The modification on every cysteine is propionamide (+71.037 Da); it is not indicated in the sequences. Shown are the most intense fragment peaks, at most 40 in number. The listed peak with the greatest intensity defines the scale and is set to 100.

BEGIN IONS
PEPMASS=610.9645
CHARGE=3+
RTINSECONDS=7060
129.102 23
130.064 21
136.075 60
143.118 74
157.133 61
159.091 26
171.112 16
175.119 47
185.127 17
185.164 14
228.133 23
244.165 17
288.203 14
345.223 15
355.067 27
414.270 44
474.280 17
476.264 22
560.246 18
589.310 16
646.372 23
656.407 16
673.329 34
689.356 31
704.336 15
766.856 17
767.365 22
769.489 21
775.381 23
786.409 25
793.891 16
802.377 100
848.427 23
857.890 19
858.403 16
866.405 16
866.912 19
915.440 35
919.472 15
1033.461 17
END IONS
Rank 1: VQAMYIWIDGTGEGLR plus a sodium ion in place of a proton (+21.982 Da), site not determined
Conf.: about even, 40%
Other contenders: other, about even, 60%
Observed mass: 1829.872 Da
Explained peaks:
ion	m/z
imm. Y	136.075
imm. W	159.091
y1	175.119
b2	228.133
y2	288.203
y3	345.223
y7	689.356
y13++	766.856
y14++	802.377
y15-NH3++	857.890
y15++	866.405
y15++ isotope	866.912

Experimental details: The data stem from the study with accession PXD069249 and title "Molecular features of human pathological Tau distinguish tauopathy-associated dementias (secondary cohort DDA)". Material from Homo sapiens was analysed. Sample conditions: material: brain tissue, Brodmann area 39; extract: sarkosyl-insoluble fraction; clinical group: progressive supranuclear palsy. Protease for the digest: trypsin. Note that the data were acquired on Q Exactive HF with HCD fragmentation.